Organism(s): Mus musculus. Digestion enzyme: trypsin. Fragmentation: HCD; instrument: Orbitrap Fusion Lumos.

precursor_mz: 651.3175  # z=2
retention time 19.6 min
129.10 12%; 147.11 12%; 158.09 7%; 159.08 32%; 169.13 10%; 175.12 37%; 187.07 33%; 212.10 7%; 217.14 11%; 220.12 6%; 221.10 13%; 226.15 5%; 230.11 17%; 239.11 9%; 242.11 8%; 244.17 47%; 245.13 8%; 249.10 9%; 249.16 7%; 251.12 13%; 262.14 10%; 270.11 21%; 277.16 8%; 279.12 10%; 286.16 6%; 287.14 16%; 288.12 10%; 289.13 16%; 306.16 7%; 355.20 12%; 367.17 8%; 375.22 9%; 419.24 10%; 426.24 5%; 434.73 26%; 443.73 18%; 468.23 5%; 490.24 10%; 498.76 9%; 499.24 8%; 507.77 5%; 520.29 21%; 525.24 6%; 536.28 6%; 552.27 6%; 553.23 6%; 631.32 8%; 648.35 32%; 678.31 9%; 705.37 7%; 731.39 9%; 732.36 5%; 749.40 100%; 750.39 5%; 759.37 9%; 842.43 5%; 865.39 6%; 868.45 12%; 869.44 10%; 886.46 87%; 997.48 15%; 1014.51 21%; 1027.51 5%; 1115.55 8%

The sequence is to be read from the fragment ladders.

Precursor neutral mass is 1300.620 Da (m/z 651.3175, charge state 2+).

In the y series, reading runs from the C-terminus and begins at water plus a proton (19.018):
y1 175.12: +156.10 = R
y2 306.16: +131.04 = M
y3 419.24: +113.08 = L/I
y4 520.29: +101.05 = T
y5 648.35: +128.06 = Q
y6 749.40: +101.05 = T
y7 886.46: +137.06 = H
y8 1014.51: +128.05 = Q
Subtracting the last y ion from MH+: 287.12 = a gap that fits T + W (order open)

b series, read from the N-terminus, starting from a proton (1.007):
b ion 187.07: +186.06 = a gap that fits W, or A + D, or E + G (order open)
b ion 288.12: +101.05 = T
b ion 553.23: +265.11 = a gap that fits H + Q (order open)

That gives <gap 186.06>TQHTQTLMR; these steps do not settle the rest. L is written for L/I.

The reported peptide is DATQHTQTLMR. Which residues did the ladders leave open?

The gap of 186.06 is DA, calculated 186.064.
Total: 1300.619 Da calculated, 1300.620 Da from the precursor.

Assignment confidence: very high, 99%
Peak labels: y1 = 175.12, y2 = 306.16, y3 = 419.24, y4 = 520.29, y5 = 648.35, y6 = 749.40, y7 = 886.46, y7++ = 443.73, y8 = 1014.51, b2 = 187.07, b3 = 288.12, b5 = 553.23, y1-NH3 = 158.09, y2-NH3 = 289.13, y5-NH3 = 631.32, y6-H2O = 731.39, y7-H2O = 868.45, y7-NH3 = 869.44, y7-H2O++ = 434.73, y8-NH3 = 997.48, y8-H2O++ = 498.76, y8-NH3++ = 499.24, b3-H2O = 270.11, b8-H2O = 865.39, a2 = 159.08, a5 = 525.24, internal TQ-H2O = 212.10, internal LM-CO = 217.14, internal HT-H2O = 221.10, internal TQ = 230.11, internal HT = 239.11, internal LM = 245.13, internal TQH = 367.17